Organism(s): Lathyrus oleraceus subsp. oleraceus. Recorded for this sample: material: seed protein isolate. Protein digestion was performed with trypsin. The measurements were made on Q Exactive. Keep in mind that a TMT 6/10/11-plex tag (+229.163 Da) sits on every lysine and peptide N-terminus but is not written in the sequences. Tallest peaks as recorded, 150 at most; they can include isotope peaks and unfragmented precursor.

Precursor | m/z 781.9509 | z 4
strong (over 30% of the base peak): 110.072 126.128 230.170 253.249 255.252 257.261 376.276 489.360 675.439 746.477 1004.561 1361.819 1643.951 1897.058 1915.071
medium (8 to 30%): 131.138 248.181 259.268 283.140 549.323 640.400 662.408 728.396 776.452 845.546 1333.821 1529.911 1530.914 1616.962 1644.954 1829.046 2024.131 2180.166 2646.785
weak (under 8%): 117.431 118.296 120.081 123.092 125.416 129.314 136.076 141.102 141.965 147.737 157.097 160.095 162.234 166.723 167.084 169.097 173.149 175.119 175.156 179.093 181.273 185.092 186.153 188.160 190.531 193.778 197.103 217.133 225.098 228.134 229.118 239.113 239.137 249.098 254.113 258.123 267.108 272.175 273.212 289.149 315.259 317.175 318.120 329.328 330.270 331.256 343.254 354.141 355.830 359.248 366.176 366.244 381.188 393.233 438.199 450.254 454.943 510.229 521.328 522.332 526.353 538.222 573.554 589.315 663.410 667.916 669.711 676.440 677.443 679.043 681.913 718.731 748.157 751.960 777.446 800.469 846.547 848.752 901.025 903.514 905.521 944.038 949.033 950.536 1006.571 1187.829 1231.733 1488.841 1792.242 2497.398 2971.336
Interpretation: YGVLNLDKPANPSSHEVVAWIK (0.99)
Explained intensity: 64% | Protein's organism: Pisum sativum | Stretches of unproven order: L6-D7, P9-A10, P12-S14, H15-V17
Peak labels:
imm H: 110.072
reporter: 126.128
reporter: 131.138
imm Y: 136.076
int PA-CO: 141.102
int GV: 157.097
int PA: 169.097
int PS: 185.092
int SH-CO: 197.103
int SH: 225.098
int LN: 228.134
int LD: 229.118
whole tag: 230.170
int HE-CO: 239.113
int HE-H2O: 249.098
int AW: 258.123
int HE: 267.108
int PAN: 283.140
int SHE: 354.141
y1-NH3: 359.248
int HEV: 366.176
y1: 376.276
b1: 393.233
b2: 450.254
y2: 489.360
a3: 521.328
a3 iso1: 522.332
int KPA: 526.353
int PSSHE: 538.222
b3: 549.323
int KPAN: 640.400
b4: 662.408
b4 iso1: 663.410
y3: 675.439
y3 iso1: 676.440
y3 iso2: 677.443
y4: 746.477
b5: 776.452
p-H2O⁴⁺: 777.446
y5: 845.546
y5 iso1: 846.547
b13-H2O²⁺: 905.521
b14-H2O²⁺: 949.033
b7: 1004.561
a8: 1333.821
b8: 1361.819
b10: 1529.911
b10 iso1: 1530.914
b11: 1643.951
b11 iso1: 1644.954
b14-H2O: 1897.058
b14: 1915.071